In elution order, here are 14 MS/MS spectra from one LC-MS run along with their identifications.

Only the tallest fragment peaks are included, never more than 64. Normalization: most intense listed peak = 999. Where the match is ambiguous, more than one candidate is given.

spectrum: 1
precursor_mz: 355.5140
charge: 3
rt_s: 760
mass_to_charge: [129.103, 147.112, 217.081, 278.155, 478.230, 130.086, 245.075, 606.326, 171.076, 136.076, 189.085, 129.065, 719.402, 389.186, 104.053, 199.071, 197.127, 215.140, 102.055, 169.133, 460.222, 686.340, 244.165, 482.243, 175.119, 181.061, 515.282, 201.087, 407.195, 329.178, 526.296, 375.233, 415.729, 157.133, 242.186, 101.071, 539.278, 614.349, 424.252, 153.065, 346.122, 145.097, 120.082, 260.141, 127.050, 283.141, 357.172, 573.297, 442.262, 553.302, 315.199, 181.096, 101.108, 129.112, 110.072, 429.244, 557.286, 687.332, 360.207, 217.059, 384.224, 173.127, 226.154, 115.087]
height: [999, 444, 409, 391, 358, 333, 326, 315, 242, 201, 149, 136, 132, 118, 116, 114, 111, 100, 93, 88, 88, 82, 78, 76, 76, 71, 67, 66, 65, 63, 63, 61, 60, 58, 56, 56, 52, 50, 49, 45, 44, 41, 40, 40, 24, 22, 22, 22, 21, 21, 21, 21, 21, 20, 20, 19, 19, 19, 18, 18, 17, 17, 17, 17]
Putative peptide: TDEIKAEMK [99%]
Calculated mass: 1063.5220 Da | Bond coverage: 8 of 8 | Order not fixed by the main ion series: none
Annotated peaks: [(129.103, "y1-H2O"), (147.112, "y1"), (217.081, "b2"), (278.155, "y2"), (478.230, "y4"), (130.086, "y1-NH3"), (245.075, "DE internal"), (606.326, "y5"), (189.085, "a2"), (719.402, "y6"), (389.186, "y3-H2O"), (104.053, "immonium M"), (199.071, "b2-H2O"), (102.055, "immonium E"), (460.222, "y4-H2O"), (482.243, "y8 2+"), (201.087, "AE internal"), (407.195, "y3"), (329.178, "KAE internal"), (415.729, "y7-H2O 2+"), (242.186, "IK internal"), (346.122, "b3"), (260.141, "y2-H2O"), (442.262, "EIKA internal"), (101.108, "immonium K"), (360.207, "y6 2+")]

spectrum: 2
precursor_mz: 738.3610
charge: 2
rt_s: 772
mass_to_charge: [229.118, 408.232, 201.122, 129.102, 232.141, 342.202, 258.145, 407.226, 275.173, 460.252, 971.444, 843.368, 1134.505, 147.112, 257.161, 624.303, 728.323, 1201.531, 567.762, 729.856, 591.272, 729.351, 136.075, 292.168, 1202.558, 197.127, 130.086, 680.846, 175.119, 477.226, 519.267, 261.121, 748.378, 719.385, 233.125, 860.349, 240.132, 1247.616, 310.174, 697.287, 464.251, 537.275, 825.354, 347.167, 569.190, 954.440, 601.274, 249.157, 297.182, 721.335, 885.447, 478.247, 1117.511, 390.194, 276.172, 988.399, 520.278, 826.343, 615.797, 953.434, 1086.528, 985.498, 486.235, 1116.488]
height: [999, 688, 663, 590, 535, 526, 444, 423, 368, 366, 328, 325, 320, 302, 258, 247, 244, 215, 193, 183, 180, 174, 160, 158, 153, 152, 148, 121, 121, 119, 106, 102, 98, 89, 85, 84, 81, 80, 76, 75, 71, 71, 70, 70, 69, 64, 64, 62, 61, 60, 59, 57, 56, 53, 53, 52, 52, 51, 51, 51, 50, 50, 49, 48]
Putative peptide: DLLYKDHNSDQK [99%]
Calculated mass: 1474.7052 Da | Bond coverage: 11 of 11 | Order not fixed by the main ion series: none
Annotated peaks: [(229.118, "b2"), (201.122, "a2"), (129.102, "y1-H2O"), (342.202, "b3"), (258.145, "y2-NH3"), (275.173, "y2"), (971.444, "y8"), (843.368, "y7"), (1134.505, "y9"), (147.112, "y1"), (257.161, "y2-H2O"), (624.303, "y10 2+"), (728.323, "y6"), (1201.531, "b10"), (567.762, "y9 2+"), (729.856, "p-NH3 2+"), (591.272, "y5"), (729.351, "p-H2O 2+"), (136.075, "immonium Y"), (292.168, "YK internal"), (130.086, "y1-NH3"), (680.846, "y11 2+"), (477.226, "y4"), (748.378, "b6"), (1247.616, "y10"), (825.354, "y7-H2O"), (954.440, "y8-NH3"), (601.274, "b10 2+"), (885.447, "b7"), (1117.511, "y9-NH3"), (390.194, "y3"), (520.278, "LYKD internal"), (826.343, "y7-NH3"), (615.797, "y10-NH3 2+"), (953.434, "y8-H2O"), (1086.528, "b9"), (486.235, "y8 2+"), (1116.488, "y9-H2O")]

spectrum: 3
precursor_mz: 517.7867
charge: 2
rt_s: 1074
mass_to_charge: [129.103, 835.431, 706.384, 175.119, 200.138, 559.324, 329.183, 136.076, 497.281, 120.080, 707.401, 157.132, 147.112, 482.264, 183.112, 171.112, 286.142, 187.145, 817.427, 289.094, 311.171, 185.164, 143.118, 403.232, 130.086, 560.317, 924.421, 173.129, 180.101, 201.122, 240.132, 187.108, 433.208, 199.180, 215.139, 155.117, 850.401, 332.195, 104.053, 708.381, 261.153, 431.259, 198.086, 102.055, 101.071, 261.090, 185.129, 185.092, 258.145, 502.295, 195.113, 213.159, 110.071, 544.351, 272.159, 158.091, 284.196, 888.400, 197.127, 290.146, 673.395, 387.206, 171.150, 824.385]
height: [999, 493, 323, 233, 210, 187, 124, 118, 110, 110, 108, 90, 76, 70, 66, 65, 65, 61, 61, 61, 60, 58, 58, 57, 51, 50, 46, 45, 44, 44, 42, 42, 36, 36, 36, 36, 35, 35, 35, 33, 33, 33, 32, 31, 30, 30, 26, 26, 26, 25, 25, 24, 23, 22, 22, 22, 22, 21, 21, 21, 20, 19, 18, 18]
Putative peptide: AKEFGVIDR [99%]
Calculated mass: 1033.5556 Da | Bond coverage: 8 of 8 | Order not fixed by the main ion series: none
Annotated peaks: [(835.431, "y7"), (706.384, "y6"), (175.119, "y1"), (200.138, "b2"), (559.324, "y5"), (329.183, "b3"), (120.080, "immonium F"), (482.264, "y8 2+"), (183.112, "b2-NH3"), (817.427, "y7-H2O"), (311.171, "b3-H2O"), (185.164, "VI-CO internal"), (403.232, "y3"), (240.132, "KE-H2O internal"), (433.208, "EFGV internal"), (102.055, "immonium E"), (258.145, "KE internal"), (502.295, "y4"), (213.159, "VI internal"), (158.091, "y1-NH3"), (290.146, "y2")]

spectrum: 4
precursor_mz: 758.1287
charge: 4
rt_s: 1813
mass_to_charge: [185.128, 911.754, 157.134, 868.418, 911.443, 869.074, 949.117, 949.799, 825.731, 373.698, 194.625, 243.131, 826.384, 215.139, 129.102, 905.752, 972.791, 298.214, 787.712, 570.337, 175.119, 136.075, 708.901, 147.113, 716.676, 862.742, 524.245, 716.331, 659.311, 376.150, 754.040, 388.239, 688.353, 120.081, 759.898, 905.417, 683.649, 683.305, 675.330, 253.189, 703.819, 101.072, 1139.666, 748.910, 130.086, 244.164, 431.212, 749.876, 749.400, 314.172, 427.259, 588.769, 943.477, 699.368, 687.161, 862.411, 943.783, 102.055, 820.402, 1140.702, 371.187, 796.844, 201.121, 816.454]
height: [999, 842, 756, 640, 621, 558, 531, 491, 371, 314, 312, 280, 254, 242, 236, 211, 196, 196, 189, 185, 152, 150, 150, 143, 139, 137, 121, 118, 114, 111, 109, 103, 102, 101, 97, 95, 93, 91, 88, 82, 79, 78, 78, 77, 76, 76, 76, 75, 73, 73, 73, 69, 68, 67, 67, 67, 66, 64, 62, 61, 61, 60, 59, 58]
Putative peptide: LALEQNTLVIRGEGETEEGEDVSGDGRR [99%]
Calculated mass: 3028.4697 Da | Bond coverage: 17 of 27 | Order not fixed by the main ion series: I10-E13, G14-E15, T16-E17, G19-E20, V22-D25, G26-R27
Annotated peaks: [(185.128, "b2"), (157.134, "a2"), (868.418, "y24 3+"), (911.443, "y25 3+"), (949.117, "y26 3+"), (825.731, "y23 3+"), (373.698, "y7 2+"), (194.625, "y3 2+"), (243.131, "y4-H2O 2+"), (215.139, "TL internal"), (972.791, "y27 3+"), (298.214, "b3"), (787.712, "y22 3+"), (175.119, "y1"), (524.245, "y10 2+"), (716.331, "y20 3+"), (754.040, "y21 3+"), (388.239, "y3"), (683.305, "y19 3+"), (703.819, "y13 2+"), (101.072, "immonium Q"), (130.086, "y3 3+"), (431.212, "y8 2+"), (314.172, "ALE internal"), (427.259, "b4"), (588.769, "y11 2+"), (102.055, "immonium E"), (796.844, "y15 2+")]

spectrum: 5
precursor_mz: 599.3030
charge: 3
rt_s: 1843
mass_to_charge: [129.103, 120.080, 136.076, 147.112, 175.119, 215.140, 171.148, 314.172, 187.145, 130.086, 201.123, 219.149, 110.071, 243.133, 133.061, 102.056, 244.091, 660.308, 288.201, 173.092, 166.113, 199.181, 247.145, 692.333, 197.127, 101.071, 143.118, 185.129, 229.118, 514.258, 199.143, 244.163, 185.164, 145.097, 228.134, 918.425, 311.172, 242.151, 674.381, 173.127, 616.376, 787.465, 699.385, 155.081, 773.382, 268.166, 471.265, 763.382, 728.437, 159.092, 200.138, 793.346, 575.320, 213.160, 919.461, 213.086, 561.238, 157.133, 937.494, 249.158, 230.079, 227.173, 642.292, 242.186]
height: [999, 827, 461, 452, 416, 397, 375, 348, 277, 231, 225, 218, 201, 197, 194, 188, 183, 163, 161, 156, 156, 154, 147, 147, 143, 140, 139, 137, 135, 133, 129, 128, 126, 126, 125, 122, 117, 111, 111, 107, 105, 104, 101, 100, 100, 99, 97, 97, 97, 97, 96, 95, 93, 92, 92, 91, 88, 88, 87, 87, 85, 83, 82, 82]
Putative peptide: EIVFVSGATEANNM[Oxidation]AVK [90%]
Calculated mass: 1794.8822 Da | Bond coverage: 4 of 16 | Order not fixed by the main ion series: E1-I2, V3-E10, N12-V16
Annotated peaks: [(129.103, "y1-H2O"), (120.080, "immonium F"), (147.112, "y1"), (215.140, "a2"), (130.086, "y1-NH3"), (243.133, "b2"), (102.056, "a1"), (692.333, "y6"), (471.265, "b4-H2O"), (763.382, "y7")]

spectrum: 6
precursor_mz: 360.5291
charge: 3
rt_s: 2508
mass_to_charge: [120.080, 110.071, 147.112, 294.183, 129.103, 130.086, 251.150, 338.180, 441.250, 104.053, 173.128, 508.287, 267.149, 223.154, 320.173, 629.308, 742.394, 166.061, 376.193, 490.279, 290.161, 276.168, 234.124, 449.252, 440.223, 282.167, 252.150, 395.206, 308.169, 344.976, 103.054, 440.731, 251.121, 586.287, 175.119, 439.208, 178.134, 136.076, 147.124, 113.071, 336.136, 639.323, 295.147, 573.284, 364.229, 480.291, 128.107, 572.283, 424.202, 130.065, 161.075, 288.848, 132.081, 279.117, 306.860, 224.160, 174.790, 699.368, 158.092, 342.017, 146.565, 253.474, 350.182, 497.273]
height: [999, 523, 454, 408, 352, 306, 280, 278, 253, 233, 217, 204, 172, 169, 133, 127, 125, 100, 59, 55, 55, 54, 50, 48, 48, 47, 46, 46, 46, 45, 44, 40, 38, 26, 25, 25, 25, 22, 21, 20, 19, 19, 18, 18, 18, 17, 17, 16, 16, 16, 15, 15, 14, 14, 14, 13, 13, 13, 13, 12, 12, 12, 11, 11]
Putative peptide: SLHIGMFFK [99%]
Calculated mass: 1078.5634 Da | Bond coverage: 7 of 8 | Order not fixed by the main ion series: S1-L2
Annotated peaks: [(120.080, "immonium F"), (110.071, "immonium H"), (147.112, "y1"), (294.183, "y2"), (129.103, "y1-H2O"), (130.086, "y1-NH3"), (251.150, "LH internal"), (338.180, "b3"), (441.250, "y3"), (104.053, "immonium M"), (173.128, "a2"), (508.287, "b5"), (223.154, "LH-CO internal"), (320.173, "b6 2+"), (629.308, "y5"), (742.394, "y6"), (490.279, "b5-H2O"), (276.168, "y2-H2O"), (440.223, "y7 2+"), (308.169, "HIG internal"), (251.121, "MF-CO internal"), (439.208, "HIGM internal"), (336.136, "GMF internal"), (639.323, "b6"), (480.291, "a5"), (572.283, "y4"), (279.117, "MF internal")]

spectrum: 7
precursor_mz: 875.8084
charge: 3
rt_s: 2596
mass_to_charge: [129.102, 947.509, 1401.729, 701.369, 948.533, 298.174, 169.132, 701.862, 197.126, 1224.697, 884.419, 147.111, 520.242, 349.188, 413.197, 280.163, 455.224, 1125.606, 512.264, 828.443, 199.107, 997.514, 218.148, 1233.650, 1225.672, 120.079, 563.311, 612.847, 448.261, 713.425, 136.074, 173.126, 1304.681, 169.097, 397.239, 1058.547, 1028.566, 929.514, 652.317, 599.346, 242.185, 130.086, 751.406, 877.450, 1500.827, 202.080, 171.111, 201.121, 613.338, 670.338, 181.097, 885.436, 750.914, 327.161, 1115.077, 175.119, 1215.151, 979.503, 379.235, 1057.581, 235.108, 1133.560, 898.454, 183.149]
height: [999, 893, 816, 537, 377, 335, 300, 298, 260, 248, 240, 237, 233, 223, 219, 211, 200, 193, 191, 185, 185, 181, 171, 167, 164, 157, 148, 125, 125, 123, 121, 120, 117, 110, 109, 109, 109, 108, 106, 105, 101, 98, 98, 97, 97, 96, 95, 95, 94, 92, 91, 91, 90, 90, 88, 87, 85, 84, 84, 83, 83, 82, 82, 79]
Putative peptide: VPTVDGTVDLKVPAGTQPSTTLVMAK [90%]; or PVTVDGTVDLKVPAGTQPSTTLVMAK [5%]
The order of two neighbouring residues is in doubt.
Calculated mass: 2624.4095 Da | Bond coverage: 16 of 25 | Order not fixed by the main ion series: V1-P2, G6-T7, V8-D9, G15-Q17, P18-L22
Annotated peaks (first sequence): [(129.102, "y1-H2O"), (947.509, "y9"), (1401.729, "y14"), (701.369, "y14 2+"), (298.174, "b3"), (169.132, "a2"), (197.126, "b2"), (1224.697, "b12"), (884.419, "b9"), (147.111, "y1"), (349.188, "y3"), (413.197, "PTVD internal"), (280.163, "b3-H2O"), (455.224, "PAGTQ internal"), (1125.606, "b11"), (512.264, "b5"), (199.107, "PT internal"), (997.514, "b10"), (218.148, "y2"), (1233.650, "y12"), (563.311, "b11 2+"), (612.847, "b12 2+"), (448.261, "y4"), (1304.681, "y13"), (169.097, "PA internal"), (397.239, "b4"), (1058.547, "y10-NH3"), (929.514, "y9-H2O"), (652.317, "b7-H2O"), (242.185, "LK internal"), (130.086, "y1-NH3"), (751.406, "b8-H2O"), (1500.827, "y15"), (171.111, "PT-CO internal"), (201.121, "y2-NH3"), (670.338, "b7"), (181.097, "PT-H2O internal"), (750.914, "y15 2+"), (327.161, "TQP internal"), (1115.077, "y22 2+"), (1215.151, "y24 2+"), (979.503, "b10-H2O"), (379.235, "b4-H2O"), (1057.581, "y21 2+")]

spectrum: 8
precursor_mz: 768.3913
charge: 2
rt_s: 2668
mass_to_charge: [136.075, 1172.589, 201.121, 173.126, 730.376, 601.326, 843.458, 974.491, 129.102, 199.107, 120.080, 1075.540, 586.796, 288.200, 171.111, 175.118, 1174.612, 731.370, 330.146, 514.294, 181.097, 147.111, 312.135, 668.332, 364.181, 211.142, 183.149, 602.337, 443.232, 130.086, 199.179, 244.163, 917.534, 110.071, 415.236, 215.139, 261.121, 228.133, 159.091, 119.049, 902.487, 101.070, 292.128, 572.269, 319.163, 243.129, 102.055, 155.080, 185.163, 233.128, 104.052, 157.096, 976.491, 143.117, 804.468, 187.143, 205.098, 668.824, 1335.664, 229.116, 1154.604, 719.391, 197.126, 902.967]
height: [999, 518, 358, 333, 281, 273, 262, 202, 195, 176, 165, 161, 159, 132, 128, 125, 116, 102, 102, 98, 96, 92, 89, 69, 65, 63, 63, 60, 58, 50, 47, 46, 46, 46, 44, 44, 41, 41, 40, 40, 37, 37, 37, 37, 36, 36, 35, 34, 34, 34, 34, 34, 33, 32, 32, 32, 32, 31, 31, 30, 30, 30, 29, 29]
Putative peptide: SLYPTMLESPELR [99%]
Calculated mass: 1534.7701 Da | Bond coverage: 10 of 12 | Order not fixed by the main ion series: S1-L2, P10-E11
Annotated peaks: [(136.075, "immonium Y"), (1172.589, "y10"), (201.121, "b2"), (173.126, "a2"), (730.376, "y6"), (601.326, "y5"), (843.458, "y7"), (974.491, "y8"), (199.107, "PT internal"), (1075.540, "y9"), (586.796, "y10 2+"), (288.200, "y2"), (171.111, "PT-CO internal"), (175.118, "y1"), (330.146, "PTM internal"), (514.294, "y4"), (181.097, "PT-H2O internal"), (312.135, "PTM-H2O internal"), (668.332, "y11 2+"), (364.181, "b3"), (443.232, "b4-H2O"), (261.121, "YP internal"), (572.269, "PTMLE internal"), (102.055, "immonium E"), (233.128, "YP-CO internal"), (104.052, "immonium M"), (1335.664, "y11"), (1154.604, "y10-H2O")]

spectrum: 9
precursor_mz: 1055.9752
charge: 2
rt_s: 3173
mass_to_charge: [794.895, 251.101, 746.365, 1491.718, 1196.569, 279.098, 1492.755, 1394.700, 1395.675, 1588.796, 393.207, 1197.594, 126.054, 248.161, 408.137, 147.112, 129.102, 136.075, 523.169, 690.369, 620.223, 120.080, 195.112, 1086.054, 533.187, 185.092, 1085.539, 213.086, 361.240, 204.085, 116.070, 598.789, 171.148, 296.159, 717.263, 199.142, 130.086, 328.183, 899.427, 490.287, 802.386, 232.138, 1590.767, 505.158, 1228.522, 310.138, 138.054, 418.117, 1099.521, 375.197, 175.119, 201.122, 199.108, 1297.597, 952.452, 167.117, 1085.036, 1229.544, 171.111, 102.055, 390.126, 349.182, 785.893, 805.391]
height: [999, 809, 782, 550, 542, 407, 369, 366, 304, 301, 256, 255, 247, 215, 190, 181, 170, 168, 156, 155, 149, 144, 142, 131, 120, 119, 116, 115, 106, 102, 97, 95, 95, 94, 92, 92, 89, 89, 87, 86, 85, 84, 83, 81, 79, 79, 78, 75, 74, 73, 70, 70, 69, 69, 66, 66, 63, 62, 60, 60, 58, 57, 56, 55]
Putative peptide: DYEDPPPTPFFDAEELTK [99%]
Calculated mass: 2109.9419 Da | Bond coverage: 14 of 17 | Order not fixed by the main ion series: D1-Y2, P7-T8, A13-E14
Annotated peaks: [(794.895, "y14 2+"), (251.101, "a2"), (746.365, "y13 2+"), (1491.718, "y13"), (1196.569, "y10"), (279.098, "b2"), (1394.700, "y12"), (1588.796, "y14"), (248.161, "y2"), (408.137, "b3"), (147.112, "y1"), (129.102, "y1-H2O"), (136.075, "immonium Y"), (523.169, "b4"), (690.369, "y6"), (620.223, "b5"), (120.080, "immonium F"), (195.112, "PP internal"), (185.092, "DP-CO internal"), (213.086, "DP internal"), (361.240, "y3"), (598.789, "y10 2+"), (296.159, "PPT internal"), (717.263, "b6"), (130.086, "y1-NH3"), (490.287, "y4"), (505.158, "b4-H2O"), (310.138, "DPP internal"), (1099.521, "y9"), (199.108, "PT internal"), (952.452, "y8"), (167.117, "PP-CO internal"), (171.111, "PT-CO internal"), (102.055, "immonium E"), (390.126, "b3-H2O"), (785.893, "y14-H2O 2+"), (805.391, "y7")]

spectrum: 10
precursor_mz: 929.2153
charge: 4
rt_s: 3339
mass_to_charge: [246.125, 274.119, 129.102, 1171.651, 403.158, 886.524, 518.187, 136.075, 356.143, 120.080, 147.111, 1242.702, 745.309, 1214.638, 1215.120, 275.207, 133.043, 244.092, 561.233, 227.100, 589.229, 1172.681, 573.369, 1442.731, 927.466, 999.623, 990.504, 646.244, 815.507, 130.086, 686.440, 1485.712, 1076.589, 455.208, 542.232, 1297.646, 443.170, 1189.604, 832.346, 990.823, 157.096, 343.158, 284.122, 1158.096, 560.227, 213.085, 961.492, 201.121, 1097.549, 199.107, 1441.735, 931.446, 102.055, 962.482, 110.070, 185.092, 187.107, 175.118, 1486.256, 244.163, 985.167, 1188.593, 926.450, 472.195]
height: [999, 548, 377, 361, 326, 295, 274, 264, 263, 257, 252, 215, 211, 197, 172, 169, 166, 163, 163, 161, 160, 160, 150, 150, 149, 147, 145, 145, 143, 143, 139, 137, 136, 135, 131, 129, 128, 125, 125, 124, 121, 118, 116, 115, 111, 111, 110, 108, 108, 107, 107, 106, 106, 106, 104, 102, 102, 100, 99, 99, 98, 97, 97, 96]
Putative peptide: C[Carbamidomethyl]LEDAGVSPEEVNYINAHATSTLAGDLAEINAIKK [90%]
Calculated mass: 3712.8254 Da | Bond coverage: 17 of 34 | Order not fixed by the main ion series: C1-L2, P9-V12, N13-L23, G25-D26, N31-I33
Annotated peaks: [(246.125, "a2"), (274.119, "b2"), (129.102, "y1-H2O"), (1171.651, "y11"), (403.158, "b3"), (886.524, "y8"), (518.187, "b4"), (136.075, "immonium Y"), (356.143, "PEE internal"), (147.111, "y1"), (1242.702, "y12"), (745.309, "b7"), (1214.638, "y23 2+"), (275.207, "y2"), (133.043, "a1"), (244.092, "DAG internal"), (561.233, "a5"), (227.100, "PE internal"), (589.229, "b5"), (573.369, "y5"), (999.623, "y9"), (990.504, "y28 3+"), (646.244, "b6"), (815.507, "y7"), (130.086, "y1-NH3"), (686.440, "y6"), (455.208, "PEEV internal"), (443.170, "SPEE internal"), (832.346, "b8"), (157.096, "GV internal"), (343.158, "EVN internal"), (961.492, "y27 3+"), (199.107, "PE-CO internal"), (1441.735, "y27 2+"), (102.055, "immonium E"), (110.070, "immonium H"), (185.092, "SP internal"), (187.107, "VS internal")]

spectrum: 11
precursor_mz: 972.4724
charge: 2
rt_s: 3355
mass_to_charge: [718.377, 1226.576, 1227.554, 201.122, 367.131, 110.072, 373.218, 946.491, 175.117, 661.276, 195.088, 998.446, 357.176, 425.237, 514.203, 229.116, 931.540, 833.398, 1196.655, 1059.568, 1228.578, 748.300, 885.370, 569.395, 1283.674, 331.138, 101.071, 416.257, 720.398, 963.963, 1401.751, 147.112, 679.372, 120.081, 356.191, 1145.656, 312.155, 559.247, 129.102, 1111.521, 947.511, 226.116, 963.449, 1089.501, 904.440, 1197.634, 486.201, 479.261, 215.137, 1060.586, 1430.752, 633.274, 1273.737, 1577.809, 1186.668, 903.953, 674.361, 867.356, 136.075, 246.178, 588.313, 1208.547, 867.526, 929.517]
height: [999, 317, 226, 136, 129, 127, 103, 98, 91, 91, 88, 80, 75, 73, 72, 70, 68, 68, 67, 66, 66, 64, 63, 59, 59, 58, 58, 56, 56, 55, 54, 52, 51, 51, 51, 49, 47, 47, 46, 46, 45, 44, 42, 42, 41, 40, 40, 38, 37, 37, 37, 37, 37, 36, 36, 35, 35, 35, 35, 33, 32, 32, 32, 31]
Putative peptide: HGGDFFSHILDPFTPTR [99%]
Calculated mass: 1942.9326 Da | Bond coverage: 12 of 16 | Protein: 23.5 kDa heat shock protein, mitochondrial (HSP23.5, Q9FGM9) | Order not fixed by the main ion series: G3-D4, P12-T14, P15-T16
Annotated peaks: [(718.377, "y6"), (1226.576, "b11"), (201.122, "LD-CO internal"), (367.131, "b4"), (110.072, "immonium H"), (373.218, "y3"), (946.491, "y8"), (175.117, "y1"), (661.276, "b6"), (195.088, "b2"), (998.446, "b9"), (514.203, "b5"), (229.116, "LD internal"), (1196.655, "y10"), (1059.568, "y9"), (748.300, "b7"), (885.370, "b8"), (1283.674, "y11"), (963.963, "p-NH3 2+"), (120.081, "immonium F"), (356.191, "y3-NH3"), (1111.521, "b10"), (963.449, "p-H2O 2+"), (479.261, "HILD internal"), (1430.752, "y12"), (633.274, "a6"), (1577.809, "y13"), (903.953, "y16 2+"), (867.356, "b8-H2O"), (1208.547, "b11-H2O")]

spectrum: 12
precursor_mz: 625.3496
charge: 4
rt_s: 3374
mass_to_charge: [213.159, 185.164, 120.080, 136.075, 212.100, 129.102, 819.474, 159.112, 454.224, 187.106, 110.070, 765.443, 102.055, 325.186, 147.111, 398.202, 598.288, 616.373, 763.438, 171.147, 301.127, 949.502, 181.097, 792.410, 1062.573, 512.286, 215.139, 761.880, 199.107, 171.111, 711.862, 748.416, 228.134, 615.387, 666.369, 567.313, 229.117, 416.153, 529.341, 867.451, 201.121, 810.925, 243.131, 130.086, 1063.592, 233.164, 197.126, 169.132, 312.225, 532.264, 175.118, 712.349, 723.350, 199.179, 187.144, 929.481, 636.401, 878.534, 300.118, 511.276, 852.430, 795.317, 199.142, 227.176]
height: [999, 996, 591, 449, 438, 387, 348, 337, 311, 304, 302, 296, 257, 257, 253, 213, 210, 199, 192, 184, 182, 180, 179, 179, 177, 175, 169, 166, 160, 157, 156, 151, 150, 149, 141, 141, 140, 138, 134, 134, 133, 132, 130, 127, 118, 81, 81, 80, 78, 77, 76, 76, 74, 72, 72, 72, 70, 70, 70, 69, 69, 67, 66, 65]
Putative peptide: IVVPNLEIVVIEGGHHFIQQEK [90%]
Calculated mass: 2497.3693 Da | Bond coverage: 10 of 21 | Order not fixed by the main ion series: I1-V2, P4-L6, I11-H15, F17-I18, Q19-E21
Annotated peaks: [(213.159, "b2"), (185.164, "a2"), (120.080, "immonium F"), (129.102, "y1-H2O"), (454.224, "PNLE internal"), (110.070, "immonium H"), (765.443, "b7"), (102.055, "immonium E"), (325.186, "PNL internal"), (147.111, "y1"), (792.410, "y6"), (711.862, "y12 2+"), (748.416, "b7-NH3"), (867.451, "y15 2+"), (810.925, "y14 2+"), (130.086, "y1-NH3"), (312.225, "b3"), (532.264, "y4"), (929.481, "y7"), (636.401, "b6"), (878.534, "b8")]

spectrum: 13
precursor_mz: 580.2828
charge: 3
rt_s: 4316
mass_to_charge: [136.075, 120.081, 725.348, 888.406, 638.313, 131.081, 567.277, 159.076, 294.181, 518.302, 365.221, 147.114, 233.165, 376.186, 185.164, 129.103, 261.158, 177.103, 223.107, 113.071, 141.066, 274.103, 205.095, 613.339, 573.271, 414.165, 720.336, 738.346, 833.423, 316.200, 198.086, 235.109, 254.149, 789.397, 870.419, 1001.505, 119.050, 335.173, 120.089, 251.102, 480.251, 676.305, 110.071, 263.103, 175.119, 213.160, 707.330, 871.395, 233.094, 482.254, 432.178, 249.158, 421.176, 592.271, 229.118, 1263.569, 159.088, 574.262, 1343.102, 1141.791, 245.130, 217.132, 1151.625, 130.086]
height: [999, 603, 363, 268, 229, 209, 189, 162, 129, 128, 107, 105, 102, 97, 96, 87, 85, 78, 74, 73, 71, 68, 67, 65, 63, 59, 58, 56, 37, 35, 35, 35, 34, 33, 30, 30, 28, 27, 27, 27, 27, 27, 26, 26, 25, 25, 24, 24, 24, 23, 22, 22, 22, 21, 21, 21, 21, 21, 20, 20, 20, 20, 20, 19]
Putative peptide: GTGFLDFLYSASDAFK [99%]
Calculated mass: 1737.8250 Da | Bond coverage: 11 of 15 | Order not fixed by the main ion series: G1-T2, G3-L5, D6-F7
Annotated peaks: [(136.075, "immonium Y"), (120.081, "immonium F"), (725.348, "y7"), (888.406, "y8"), (638.313, "y6"), (131.081, "a2"), (567.277, "y5"), (159.076, "b2"), (294.181, "y2"), (365.221, "y3"), (147.114, "y1"), (233.165, "FL-CO internal"), (376.186, "FLD internal"), (129.103, "y1-H2O"), (261.158, "FL internal"), (177.103, "GF-CO internal"), (223.107, "YS-CO internal"), (141.066, "b2-H2O"), (274.103, "ASD internal"), (205.095, "GF internal"), (573.271, "b6-H2O"), (720.336, "b7-H2O"), (738.346, "b7"), (833.423, "b8-H2O"), (198.086, "b3-H2O"), (235.109, "DF-CO internal"), (1001.505, "y9"), (251.102, "YS internal"), (480.251, "y4"), (263.103, "DF internal"), (707.330, "y7-H2O"), (871.395, "y8-NH3"), (233.094, "YS-H2O internal"), (229.118, "LD internal"), (1263.569, "y11"), (130.086, "y1-NH3")]

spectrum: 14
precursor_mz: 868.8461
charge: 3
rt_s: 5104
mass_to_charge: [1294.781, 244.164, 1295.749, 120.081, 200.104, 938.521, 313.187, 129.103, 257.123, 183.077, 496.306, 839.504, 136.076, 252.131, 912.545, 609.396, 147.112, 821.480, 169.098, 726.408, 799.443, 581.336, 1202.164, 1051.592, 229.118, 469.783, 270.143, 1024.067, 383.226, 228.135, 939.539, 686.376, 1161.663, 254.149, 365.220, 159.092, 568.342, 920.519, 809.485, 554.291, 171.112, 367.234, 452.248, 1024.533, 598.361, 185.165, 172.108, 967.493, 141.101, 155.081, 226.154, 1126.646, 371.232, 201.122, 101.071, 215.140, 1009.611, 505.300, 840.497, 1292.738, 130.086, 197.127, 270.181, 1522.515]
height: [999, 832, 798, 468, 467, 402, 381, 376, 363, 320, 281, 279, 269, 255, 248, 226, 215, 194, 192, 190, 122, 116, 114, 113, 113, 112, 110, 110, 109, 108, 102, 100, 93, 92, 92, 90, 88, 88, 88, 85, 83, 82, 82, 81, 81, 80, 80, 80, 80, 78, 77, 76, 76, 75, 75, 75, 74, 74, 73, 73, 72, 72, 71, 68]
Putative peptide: QALVGVGTLVATSIPATLLLAEEIPK [90%]
Calculated mass: 2603.5150 Da | Bond coverage: 12 of 25 | Order not fixed by the main ion series: Q1-A2, V4-V6, G7-T8, V10-A11, T12-I14, P15-L18, A21-I24
Annotated peaks: [(1294.781, "y12"), (244.164, "y2"), (200.104, "b2"), (313.187, "b3"), (129.103, "y1-H2O"), (183.077, "b2-NH3"), (839.504, "b9"), (912.545, "y8"), (609.396, "PATLLL internal"), (147.112, "y1"), (821.480, "b9-H2O"), (169.098, "PA internal"), (726.408, "b8"), (799.443, "y7"), (270.143, "PAT internal"), (686.376, "y6"), (568.342, "b6"), (171.112, "VA internal"), (452.248, "b5-NH3"), (172.108, "a2"), (141.101, "PA-CO internal"), (226.154, "y2-H2O"), (371.232, "VGTL internal"), (201.122, "SI internal"), (101.071, "a1"), (215.140, "TL internal"), (1009.611, "b11"), (1292.738, "b14-H2O"), (130.086, "y1-NH3"), (197.127, "TL-H2O internal"), (270.181, "LVG internal")]

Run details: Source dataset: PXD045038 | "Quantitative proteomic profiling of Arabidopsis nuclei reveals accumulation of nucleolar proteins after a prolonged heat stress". Biological source: Arabidopsis thaliana. The study asks how heat stress changes the nuclear proteome of Arabidopsis seedlings. Nuclei were isolated from 15-day-old Col-0 seedlings at 22 °C, after 37 °C for 4 h or 24 h, and after 24 h recovery at 22 °C, with three biological replicates each, and analysed by label-free quantification. The proteins were cleaved with trypsin. Data were collected on Q Exactive Plus.